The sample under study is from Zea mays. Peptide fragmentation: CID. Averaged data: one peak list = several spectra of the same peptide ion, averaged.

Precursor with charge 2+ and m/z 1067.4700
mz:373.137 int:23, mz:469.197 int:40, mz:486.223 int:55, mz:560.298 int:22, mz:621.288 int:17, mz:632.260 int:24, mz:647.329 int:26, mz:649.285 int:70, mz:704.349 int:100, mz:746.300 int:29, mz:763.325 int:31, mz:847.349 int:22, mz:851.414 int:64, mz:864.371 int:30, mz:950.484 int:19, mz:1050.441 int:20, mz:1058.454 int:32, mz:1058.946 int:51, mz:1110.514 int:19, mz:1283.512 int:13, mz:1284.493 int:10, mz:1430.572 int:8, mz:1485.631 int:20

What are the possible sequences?
SGNNLYNTC[Carbamidomethyl]C[Carbamidomethyl]VFGSDGQLK (very high, 99%)

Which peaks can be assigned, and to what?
{"704.349": "y7", "649.285": "b6", "851.414": "y8", "486.223": "b5", "1058.946": "parent-17^2", "469.197": "b5-17", "1058.454": "parent-18^2", "763.325": "b7", "864.371": "b8", "746.300": "b7-17", "647.329": "y6", "632.260": "b6-17", "373.137": "b4", "847.349": "b8-17", "560.298": "y5", "1485.631": "y13", "950.484": "y9", "1110.514": "y10", "621.288": "a6", "1283.512": "b11", "1430.572": "b12"}

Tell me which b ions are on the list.
b4, b5, b6, b7, b8, b11 and b12.